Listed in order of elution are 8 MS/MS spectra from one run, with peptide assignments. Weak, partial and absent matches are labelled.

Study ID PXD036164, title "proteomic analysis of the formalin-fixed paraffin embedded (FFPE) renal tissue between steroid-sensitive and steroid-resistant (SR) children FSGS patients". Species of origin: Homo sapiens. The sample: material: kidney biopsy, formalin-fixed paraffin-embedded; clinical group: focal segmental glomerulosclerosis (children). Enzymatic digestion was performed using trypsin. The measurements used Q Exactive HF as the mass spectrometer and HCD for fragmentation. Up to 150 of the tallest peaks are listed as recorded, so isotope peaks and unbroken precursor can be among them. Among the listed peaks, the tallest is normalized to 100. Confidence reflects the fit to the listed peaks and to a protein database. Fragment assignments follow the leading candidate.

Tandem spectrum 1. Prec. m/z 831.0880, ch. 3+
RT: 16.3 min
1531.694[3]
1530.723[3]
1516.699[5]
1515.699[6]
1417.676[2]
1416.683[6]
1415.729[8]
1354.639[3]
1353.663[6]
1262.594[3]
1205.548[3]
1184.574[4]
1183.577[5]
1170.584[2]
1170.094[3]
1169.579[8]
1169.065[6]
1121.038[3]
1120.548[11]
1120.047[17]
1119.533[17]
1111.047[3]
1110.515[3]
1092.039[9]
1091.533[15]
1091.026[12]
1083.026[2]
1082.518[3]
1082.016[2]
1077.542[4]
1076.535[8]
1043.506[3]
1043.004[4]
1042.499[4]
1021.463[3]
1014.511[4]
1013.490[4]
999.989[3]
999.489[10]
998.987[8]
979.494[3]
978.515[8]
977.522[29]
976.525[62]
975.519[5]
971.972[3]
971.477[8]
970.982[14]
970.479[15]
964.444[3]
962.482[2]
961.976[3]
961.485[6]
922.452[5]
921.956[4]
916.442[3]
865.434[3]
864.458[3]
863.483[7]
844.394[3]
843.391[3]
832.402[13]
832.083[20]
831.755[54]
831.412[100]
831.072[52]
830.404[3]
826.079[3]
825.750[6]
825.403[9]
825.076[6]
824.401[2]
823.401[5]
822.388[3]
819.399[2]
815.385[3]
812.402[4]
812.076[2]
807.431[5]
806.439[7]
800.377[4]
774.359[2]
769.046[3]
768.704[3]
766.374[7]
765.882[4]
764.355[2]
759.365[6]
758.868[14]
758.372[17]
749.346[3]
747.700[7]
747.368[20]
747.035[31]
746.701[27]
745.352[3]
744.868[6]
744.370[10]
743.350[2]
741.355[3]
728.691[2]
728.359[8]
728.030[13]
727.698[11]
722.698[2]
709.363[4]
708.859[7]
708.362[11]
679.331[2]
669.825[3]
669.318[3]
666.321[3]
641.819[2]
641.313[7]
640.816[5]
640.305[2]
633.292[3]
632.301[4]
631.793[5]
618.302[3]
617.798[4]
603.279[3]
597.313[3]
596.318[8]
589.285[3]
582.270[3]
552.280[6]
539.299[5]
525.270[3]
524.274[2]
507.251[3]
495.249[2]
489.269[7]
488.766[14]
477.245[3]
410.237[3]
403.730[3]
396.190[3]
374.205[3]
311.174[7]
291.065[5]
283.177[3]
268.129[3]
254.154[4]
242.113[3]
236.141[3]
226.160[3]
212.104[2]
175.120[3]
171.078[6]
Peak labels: no ion series assigned
Shortlist: none found

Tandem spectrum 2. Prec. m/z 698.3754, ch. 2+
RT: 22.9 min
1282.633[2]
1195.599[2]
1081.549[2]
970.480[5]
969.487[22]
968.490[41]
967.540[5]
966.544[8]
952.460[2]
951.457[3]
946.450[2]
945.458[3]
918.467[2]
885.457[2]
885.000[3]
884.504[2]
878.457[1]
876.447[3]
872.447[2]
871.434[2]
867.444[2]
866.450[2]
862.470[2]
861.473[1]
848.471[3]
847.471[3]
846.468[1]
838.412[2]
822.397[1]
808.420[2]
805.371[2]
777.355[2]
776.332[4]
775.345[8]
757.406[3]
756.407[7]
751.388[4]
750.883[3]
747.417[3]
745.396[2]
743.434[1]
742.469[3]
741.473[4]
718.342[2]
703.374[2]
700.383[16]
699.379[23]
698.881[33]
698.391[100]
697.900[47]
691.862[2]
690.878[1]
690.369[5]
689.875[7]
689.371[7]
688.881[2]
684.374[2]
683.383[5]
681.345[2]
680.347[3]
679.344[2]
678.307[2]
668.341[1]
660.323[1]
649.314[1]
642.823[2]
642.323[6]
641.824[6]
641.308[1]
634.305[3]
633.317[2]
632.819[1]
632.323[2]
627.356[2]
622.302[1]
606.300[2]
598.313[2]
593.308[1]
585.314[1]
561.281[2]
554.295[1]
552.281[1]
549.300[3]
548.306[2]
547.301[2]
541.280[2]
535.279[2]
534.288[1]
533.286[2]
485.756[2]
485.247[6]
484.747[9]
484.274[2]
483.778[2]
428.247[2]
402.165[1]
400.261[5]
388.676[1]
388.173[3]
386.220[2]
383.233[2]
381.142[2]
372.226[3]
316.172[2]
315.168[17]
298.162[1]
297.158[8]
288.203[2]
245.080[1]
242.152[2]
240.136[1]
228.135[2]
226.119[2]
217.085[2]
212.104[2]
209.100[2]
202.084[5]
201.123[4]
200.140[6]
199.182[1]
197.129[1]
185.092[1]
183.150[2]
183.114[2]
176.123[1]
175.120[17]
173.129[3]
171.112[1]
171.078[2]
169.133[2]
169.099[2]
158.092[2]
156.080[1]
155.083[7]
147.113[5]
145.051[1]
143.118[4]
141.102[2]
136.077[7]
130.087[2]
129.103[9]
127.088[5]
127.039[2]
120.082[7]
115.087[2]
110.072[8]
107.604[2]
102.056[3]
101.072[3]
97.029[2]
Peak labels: y1 = 175.120, y4 = 627.356, y5 = 756.407, y6 = 871.434, y7 = 968.490, y7(2+) = 484.747, y8 = 1081.549, y8(2+) = 541.280, y9 = 1195.599, y9(2+) = 598.313, y10 = 1282.633, y10(2+) = 641.824, b2 = 201.123, b3 = 315.168, b4 = 428.247, y1-NH3 = 158.092, y7-NH3 = 951.457, y10-NH3(2+) = 633.317, b2-H2O = 183.114, b3-H2O = 297.158, a2 = 173.129, p-H2O(2+) = 689.371, int NI-CO = 200.140, int SN = 202.084, int NI = 228.135, immonium E = 102.056, immonium F = 120.082, immonium Y = 136.077, y1 M+1 = 176.123, b3-H2O M+1 = 298.162, b3 M+1 = 316.172, y7(2+) M+1 = 485.247, y10(2+) M+1 = 642.323, y10(2+) M+2 = 642.823, p-H2O(2+) M+1 = 689.875, y5 M+1 = 757.406, y7-NH3 M+1 = 952.460, y7 M+1 = 969.487
Shortlist:
1) ISNIPDEYFK[Methyl]R - 0.85
Elemental formula: C64H98N16O19; Error: +12.1 ppm

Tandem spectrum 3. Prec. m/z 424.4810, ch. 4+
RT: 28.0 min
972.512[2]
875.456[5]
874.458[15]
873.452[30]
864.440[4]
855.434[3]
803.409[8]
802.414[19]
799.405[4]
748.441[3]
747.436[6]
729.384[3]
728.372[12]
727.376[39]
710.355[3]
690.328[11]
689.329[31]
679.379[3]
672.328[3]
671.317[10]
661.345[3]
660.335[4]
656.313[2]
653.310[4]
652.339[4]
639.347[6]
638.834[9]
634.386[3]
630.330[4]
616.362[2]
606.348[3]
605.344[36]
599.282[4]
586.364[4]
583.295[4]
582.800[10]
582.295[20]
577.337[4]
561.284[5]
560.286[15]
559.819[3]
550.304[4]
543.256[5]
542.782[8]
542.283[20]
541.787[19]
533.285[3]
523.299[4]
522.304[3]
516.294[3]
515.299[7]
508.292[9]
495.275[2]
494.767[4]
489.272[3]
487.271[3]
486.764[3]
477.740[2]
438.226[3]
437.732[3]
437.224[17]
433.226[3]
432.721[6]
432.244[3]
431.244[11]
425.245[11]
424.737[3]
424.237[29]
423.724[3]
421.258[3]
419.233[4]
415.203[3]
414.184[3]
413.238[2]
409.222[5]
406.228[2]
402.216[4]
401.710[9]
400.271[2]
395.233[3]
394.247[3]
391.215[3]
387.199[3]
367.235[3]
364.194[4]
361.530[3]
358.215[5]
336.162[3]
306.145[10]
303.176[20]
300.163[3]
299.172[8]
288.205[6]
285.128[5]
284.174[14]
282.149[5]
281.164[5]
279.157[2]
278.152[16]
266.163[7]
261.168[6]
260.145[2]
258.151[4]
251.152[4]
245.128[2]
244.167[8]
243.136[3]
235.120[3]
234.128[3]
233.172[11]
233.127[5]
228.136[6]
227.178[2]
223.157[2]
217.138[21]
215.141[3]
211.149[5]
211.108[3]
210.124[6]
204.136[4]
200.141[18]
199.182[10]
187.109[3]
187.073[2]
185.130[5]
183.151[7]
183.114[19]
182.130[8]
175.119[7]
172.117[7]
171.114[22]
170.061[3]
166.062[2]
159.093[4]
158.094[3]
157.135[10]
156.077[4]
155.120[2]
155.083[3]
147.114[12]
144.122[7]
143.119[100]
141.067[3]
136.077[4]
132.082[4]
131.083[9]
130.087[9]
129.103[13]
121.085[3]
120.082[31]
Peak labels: y1 = 147.114, y2 = 244.167, y3 = 400.271, y4 = 515.299, y4(2+) = 258.151, y5 = 630.330, y6 = 727.376, y6(2+) = 364.194, y7 = 864.440, y7(2+) = 432.721, y8(2+) = 489.272, y10(2+) = 582.295, y11(2+) = 638.834, b2 = 306.145, b3 = 419.233, b9(2+) = 533.285, y1-H2O = 129.103, y1-NH3 = 130.087, y6-NH3 = 710.355, a1 = 131.083, a2 = 278.152, int IIGE = 413.238, immonium F = 120.082, immonium F M+1 = 121.085, a2 M+1 = 279.157, y7(2+) M+1 = 433.226, y10(2+) M+1 = 582.800
Shortlist:
1) [Carbamidomethyl]-TFIIGELHPDDRPK - 0.75

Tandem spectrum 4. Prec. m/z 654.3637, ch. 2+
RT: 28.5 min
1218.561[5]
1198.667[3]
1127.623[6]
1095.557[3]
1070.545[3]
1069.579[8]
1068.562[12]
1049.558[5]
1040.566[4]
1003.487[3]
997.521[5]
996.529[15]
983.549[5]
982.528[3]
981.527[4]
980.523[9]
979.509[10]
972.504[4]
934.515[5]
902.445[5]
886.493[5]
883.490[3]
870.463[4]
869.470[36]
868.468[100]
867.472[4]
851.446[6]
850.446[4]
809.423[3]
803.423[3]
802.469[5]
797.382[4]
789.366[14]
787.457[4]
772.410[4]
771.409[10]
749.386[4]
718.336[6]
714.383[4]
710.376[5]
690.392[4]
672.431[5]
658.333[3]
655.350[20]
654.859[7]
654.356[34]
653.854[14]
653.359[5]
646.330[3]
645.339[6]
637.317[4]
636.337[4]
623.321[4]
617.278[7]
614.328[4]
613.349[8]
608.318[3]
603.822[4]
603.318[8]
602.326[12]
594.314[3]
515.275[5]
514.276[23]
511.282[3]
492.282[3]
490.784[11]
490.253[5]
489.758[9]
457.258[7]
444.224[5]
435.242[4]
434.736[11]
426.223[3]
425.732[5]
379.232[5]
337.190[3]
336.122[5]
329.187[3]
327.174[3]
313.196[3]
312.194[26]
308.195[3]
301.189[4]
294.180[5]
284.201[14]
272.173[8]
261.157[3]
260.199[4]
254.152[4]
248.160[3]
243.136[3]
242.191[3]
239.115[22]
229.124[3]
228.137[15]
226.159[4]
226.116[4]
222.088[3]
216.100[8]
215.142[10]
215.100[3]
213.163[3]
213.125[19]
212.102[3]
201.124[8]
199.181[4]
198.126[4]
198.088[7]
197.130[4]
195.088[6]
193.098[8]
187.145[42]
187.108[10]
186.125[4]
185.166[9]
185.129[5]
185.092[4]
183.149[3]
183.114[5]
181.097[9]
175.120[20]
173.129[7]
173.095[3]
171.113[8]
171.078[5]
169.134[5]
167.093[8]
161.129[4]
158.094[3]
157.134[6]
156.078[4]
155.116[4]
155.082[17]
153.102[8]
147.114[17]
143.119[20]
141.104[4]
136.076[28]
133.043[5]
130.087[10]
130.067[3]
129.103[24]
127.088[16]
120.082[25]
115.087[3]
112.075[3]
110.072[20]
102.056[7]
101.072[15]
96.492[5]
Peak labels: y1 = 175.120, y4 = 457.258, y5 = 514.276, y6 = 613.349, y7 = 714.383, y8 = 771.409, y9 = 868.468, y9(2+) = 434.736, y10 = 996.529, b2 = 213.125, b3 = 312.194, y1-NH3 = 158.094, y9-H2O = 850.446, y9-NH3 = 851.446, y9-H2O(2+) = 425.732, y9-NH3(2+) = 426.223, y10-NH3 = 979.509, y10-H2O(2+) = 489.758, y10-NH3(2+) = 490.253, b3-H2O = 294.180, a2 = 185.129, a3 = 284.201, p(2+) = 654.356, int VGP = 254.152, immonium Q = 101.072, b3 M+1 = 313.196, y9(2+) M+1 = 435.242, y5 M+1 = 515.275, p(2+) M+1 = 654.859, y8 M+1 = 772.410, y9 M+1 = 869.470
Shortlist:
1) [Formyl]-IAVQPGTVGPQGR - 0.85
Elemental formula: C56H94N18O18; Error: +10.3 ppm

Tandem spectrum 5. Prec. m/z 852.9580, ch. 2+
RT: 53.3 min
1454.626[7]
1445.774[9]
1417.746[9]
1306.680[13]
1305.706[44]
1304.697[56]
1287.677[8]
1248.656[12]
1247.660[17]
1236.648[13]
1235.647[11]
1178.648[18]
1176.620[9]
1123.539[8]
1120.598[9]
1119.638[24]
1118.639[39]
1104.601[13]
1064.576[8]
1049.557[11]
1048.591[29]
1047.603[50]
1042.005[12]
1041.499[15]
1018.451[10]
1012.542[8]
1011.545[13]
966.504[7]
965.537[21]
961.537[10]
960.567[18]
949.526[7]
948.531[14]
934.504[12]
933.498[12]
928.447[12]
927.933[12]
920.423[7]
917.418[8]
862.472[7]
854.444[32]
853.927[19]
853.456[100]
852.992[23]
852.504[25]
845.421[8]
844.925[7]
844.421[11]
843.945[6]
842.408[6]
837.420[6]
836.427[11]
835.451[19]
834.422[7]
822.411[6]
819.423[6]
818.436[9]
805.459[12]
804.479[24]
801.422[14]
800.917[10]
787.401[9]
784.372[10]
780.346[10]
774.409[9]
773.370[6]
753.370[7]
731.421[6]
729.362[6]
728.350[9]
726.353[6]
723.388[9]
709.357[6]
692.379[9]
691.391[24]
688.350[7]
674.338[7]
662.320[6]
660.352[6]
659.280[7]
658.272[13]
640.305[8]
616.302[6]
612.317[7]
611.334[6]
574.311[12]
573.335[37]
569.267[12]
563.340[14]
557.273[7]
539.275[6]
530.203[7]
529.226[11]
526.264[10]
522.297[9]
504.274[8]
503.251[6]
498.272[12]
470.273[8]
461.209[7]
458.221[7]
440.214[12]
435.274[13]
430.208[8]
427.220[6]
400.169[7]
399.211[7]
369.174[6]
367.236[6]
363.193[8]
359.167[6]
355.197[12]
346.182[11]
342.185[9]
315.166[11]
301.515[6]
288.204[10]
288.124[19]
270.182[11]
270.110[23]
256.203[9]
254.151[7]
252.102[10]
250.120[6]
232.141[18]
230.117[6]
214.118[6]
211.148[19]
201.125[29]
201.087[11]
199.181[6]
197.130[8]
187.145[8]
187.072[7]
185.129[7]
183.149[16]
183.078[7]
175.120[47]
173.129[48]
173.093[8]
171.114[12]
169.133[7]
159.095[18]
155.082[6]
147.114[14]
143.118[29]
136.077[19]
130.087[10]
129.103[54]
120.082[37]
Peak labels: y1 = 175.120, y2 = 288.204, y3 = 435.274, y4 = 563.340, y5 = 691.391, y6 = 804.479, y7 = 960.567, y8 = 1047.603, y9 = 1118.639, y11 = 1304.697, b2 = 201.087, b3 = 288.124, b5 = 458.221, b13(2+) = 709.357, y11-NH3 = 1287.677, b2-H2O = 183.078, b3-H2O = 270.110, b5-H2O = 440.214, b6-H2O = 569.267, b7-H2O = 640.305, a2 = 173.093, p-H2O(2+) = 843.945, int ASK[Formyl] = 315.166, immonium F = 120.082, y9 M+1 = 1119.638, y11 M+1 = 1305.706
Shortlist:
1) EASLGEASK[Formyl]LQQFLR - 0.90
Elemental formula: C74H121N21O25; Error: +10.1 ppm

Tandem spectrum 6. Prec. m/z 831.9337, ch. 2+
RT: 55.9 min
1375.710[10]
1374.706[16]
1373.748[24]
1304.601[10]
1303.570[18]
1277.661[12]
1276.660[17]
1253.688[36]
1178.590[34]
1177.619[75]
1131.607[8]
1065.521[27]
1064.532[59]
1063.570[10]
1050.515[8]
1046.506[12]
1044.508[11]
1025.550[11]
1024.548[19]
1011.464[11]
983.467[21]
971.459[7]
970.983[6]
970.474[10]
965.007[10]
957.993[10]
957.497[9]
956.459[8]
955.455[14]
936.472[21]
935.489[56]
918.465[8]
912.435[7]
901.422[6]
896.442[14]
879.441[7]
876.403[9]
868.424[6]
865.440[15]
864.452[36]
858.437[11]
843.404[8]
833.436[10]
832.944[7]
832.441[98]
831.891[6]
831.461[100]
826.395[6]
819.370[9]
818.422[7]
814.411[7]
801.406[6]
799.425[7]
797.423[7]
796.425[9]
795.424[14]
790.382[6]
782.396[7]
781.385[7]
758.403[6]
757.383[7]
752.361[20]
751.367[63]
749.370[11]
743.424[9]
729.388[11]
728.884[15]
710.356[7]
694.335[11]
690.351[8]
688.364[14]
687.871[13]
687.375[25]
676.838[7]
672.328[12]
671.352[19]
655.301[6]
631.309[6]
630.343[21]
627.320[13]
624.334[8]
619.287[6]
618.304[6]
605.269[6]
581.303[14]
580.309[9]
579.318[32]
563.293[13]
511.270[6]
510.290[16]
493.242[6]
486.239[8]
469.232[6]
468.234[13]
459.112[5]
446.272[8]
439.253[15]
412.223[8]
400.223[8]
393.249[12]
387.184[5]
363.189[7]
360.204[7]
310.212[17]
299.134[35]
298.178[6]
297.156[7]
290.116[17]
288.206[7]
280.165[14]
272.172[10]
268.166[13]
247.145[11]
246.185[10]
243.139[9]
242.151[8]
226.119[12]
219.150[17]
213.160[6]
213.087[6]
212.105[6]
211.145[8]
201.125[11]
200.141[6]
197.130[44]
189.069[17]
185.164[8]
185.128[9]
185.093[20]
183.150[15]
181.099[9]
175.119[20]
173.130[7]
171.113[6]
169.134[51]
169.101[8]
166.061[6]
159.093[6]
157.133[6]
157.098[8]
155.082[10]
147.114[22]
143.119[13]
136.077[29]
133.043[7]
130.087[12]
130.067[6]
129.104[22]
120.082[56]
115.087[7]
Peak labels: no ion series assigned
Shortlist: none found

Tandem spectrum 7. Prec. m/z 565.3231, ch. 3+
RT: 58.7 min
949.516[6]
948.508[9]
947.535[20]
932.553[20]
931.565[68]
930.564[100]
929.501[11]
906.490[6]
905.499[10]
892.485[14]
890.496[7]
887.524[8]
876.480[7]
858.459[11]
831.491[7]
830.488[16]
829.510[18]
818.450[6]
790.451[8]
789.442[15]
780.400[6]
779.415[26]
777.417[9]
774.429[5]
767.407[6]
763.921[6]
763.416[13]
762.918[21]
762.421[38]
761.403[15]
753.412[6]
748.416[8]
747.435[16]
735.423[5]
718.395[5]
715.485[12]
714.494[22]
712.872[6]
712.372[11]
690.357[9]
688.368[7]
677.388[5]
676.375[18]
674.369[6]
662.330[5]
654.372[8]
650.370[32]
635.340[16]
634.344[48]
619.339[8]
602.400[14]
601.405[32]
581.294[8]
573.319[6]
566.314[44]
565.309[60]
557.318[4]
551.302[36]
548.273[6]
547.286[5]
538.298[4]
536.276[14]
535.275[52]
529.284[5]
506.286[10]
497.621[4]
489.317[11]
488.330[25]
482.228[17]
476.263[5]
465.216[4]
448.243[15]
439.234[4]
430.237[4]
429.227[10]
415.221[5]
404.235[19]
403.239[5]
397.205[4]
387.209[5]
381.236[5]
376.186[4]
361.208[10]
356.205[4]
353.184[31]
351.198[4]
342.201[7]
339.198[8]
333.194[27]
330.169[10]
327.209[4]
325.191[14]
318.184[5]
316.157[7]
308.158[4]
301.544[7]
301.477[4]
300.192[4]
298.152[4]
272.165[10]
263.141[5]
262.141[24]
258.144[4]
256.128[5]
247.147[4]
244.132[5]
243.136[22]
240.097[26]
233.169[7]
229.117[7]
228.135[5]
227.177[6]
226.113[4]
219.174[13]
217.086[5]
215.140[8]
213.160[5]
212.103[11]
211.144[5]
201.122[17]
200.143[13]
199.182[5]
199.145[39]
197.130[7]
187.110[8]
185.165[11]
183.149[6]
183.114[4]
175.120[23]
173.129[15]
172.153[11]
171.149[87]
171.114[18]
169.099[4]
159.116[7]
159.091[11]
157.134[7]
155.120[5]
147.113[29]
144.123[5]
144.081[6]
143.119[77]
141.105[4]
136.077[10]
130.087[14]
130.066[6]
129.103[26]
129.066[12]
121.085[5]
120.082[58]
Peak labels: y1 = 147.113, y2 = 262.141, y3 = 361.208, y4 = 448.243, y5 = 535.275, y6 = 634.344, y7 = 747.435, y8 = 818.450, y9 = 905.499, y12(2+) = 654.372, y14(2+) = 762.421, b2 = 171.114, b3 = 272.165, b6 = 676.375, b7 = 789.442, b8 = 876.480, b9 = 947.535, b15(2+) = 774.429, y1-H2O = 129.103, y1-NH3 = 130.087, y2-H2O = 244.132, y4-H2O = 430.237, y14-H2O(2+) = 753.412, b6-NH3(2+) = 330.169, b8-H2O = 858.459, b9-H2O = 929.501, a2 = 143.119, int IVS = 300.192, immonium F = 120.082, immonium F M+1 = 121.085, a2 M+1 = 144.123, y5 M+1 = 536.276, y14(2+) M+1 = 762.918, y14(2+) M+2 = 763.416, y14(2+) M+3 = 763.921, b7 M+1 = 790.451
Shortlist:
1) AVTDK[Methyl]FLSAIVSSVDK - 0.70
2) AVTD[Methyl]KFLSAIVSSVDK - 0.20

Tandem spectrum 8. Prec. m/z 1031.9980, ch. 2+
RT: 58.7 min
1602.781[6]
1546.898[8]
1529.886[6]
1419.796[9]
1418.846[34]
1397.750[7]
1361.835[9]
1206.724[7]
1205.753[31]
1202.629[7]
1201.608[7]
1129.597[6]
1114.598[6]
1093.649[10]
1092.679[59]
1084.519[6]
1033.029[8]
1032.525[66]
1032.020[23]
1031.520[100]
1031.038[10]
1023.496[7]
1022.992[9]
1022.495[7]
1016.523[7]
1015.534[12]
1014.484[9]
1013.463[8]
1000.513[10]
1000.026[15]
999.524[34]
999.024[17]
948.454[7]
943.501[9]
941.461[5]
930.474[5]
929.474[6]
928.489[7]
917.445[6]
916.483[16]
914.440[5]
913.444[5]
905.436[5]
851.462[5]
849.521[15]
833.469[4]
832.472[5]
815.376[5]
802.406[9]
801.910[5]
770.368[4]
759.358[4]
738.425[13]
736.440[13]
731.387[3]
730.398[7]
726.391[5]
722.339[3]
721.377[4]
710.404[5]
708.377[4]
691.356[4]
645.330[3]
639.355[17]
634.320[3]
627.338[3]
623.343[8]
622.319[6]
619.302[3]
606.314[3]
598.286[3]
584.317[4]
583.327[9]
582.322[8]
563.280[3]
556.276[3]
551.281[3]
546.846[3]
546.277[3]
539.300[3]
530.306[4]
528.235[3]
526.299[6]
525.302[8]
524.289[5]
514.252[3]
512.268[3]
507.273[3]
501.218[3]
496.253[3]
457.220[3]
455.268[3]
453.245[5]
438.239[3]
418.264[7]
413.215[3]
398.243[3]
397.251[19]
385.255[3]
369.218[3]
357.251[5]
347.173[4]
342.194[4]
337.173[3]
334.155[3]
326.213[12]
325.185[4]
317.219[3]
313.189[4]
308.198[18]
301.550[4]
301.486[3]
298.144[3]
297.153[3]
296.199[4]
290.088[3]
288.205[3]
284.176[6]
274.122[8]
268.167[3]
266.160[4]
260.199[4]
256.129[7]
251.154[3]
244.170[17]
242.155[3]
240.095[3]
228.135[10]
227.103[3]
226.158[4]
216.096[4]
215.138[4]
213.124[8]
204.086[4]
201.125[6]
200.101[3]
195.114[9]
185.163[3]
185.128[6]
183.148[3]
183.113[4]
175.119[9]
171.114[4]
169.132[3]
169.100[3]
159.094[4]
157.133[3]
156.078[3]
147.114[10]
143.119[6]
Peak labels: y1 = 147.114, y2 = 284.176, y3 = 397.251, y4 = 583.327, y5 = 730.398, y6 = 916.483, y7 = 1015.534, y8 = 1114.598, b2 = 274.122, y2-H2O = 266.160, immonium W = 159.094
Shortlist:
1) IC[Carbamidomethyl]EEDNTSVVWFWLHK - 0.90
Elemental formula: C95H135N23O27S; Error: +9.5 ppm; Peptide ends: one end was not made by the enzyme